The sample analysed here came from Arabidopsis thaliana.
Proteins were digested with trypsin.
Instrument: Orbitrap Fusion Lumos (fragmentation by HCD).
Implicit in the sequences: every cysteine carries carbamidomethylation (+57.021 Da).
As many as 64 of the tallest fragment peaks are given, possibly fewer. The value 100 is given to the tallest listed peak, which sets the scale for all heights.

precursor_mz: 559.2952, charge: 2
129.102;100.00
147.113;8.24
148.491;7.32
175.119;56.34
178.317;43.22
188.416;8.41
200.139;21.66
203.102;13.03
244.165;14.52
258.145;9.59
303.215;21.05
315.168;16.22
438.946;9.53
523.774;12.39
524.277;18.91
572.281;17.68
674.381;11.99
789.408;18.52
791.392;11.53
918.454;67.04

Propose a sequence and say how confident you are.
AKEDEIEKR
Probability correct: 0.99

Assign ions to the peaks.
918.454 is y7 | 175.119 is y1 | 200.139 is b2 | 303.215 is y2 | 789.408 is y6 | 523.774 is y8²⁺ | 674.381 is y5 | 258.145 is internal KE

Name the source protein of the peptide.
Expressed protein (At2g36410, Q9SJR4), residues 70 to 78; it is shared, with other genes numbering 3.

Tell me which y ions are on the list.
y1, y2, y5, y6, y7 and y8.

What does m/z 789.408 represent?
The ion y6 gives the peak at m/z 789.408; it corresponds to the last 6 residues (DEIEKR), charge 1+.